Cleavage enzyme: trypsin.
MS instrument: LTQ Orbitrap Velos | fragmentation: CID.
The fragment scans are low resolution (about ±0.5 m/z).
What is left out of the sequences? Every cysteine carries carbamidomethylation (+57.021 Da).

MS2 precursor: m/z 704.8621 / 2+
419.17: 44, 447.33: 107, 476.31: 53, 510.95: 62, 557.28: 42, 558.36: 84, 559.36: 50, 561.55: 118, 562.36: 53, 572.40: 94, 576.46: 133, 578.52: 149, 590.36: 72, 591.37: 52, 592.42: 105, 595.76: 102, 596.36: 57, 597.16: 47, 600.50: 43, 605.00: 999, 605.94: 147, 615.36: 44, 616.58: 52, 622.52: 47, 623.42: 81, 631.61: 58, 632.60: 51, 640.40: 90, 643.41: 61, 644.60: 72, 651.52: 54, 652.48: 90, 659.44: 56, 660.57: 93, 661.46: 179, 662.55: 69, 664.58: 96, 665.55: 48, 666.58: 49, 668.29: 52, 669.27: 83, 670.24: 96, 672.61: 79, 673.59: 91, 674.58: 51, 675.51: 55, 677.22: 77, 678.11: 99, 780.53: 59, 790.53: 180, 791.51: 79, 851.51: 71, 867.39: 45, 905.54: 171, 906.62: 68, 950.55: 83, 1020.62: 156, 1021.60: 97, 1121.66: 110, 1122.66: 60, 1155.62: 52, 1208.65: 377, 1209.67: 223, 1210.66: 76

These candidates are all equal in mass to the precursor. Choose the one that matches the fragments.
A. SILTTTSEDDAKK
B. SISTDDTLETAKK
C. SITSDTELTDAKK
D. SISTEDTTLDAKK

Choose B, SISTDDTLETAKK. Counting the matched b and y ions gives 6 for A, 12 for B, 9 for C and 9 for D.

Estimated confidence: 0.99
Annotation: 447.33 is y4; 476.31 is a5; 510.95 is y9²⁺; 558.36 is y5-H2O; 561.55 is y10²⁺; 576.46 is y5; 605.00 is y11²⁺; 661.46 is y12²⁺; 790.53 is y7; 791.51 is y7 M+1; 905.54 is y8; 906.62 is y8 M+1; 1020.62 is y9; 1021.60 is y9 M+1; 1121.66 is y10; 1122.66 is y10 M+1; 1208.65 is y11; 1209.67 is y11 M+1